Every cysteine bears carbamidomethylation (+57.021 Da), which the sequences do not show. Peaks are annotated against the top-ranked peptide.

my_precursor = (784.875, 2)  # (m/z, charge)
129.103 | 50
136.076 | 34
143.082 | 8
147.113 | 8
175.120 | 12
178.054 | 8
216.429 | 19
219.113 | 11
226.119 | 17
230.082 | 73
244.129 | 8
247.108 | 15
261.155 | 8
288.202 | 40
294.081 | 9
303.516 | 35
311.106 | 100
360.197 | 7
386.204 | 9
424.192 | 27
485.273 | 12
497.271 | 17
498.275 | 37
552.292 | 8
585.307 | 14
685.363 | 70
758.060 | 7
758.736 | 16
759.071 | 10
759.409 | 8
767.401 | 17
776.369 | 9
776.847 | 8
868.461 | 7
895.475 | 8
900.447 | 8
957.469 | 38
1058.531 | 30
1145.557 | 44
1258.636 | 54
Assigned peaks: {"175.12": "y1 +R", "288.20": "y2 +L", "685.36": "y6", "900.45": "y8 +NT", "957.47": "y9 +G", "1058.53": "y10 +T", "1145.56": "y11 +S", "1258.64": "y12 +L", "311.11": "b2 +YM[Oxidation]", "424.19": "b3 +L", "386.20": "y3-NH3", "247.11": "b2-CH4SO", "776.37": "parent-NH3 2+", "136.08": "Imm-Y"}
Proposed sequence: YM[Oxidation]LSTGNTPGQDLR
Probability: 99%
Modified residues: oxidation on M2
Chemical formula: C65H105N19O24S
Share of listed intensity explained: 53%
Bond coverage: 8 of 13
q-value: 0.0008
Source protein: Valine--tRNA ligase (valS, A0ABT6TDE8)
Observed mass: 1567.735 Da
Residues the ladder does not order: Y1-M2, N7-T8, P9-D12

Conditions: The sample material stems from Cohnella sp. Conditions of this sample: strain: 56 VKM B-36720; genome: JAZDQE000000000; material: culture supernatant (secretome); extract: in-gel tryptic digest. Peptides were produced with trypsin as the protease. Fragment spectra were generated by HCD and measured on Q Exactive HF.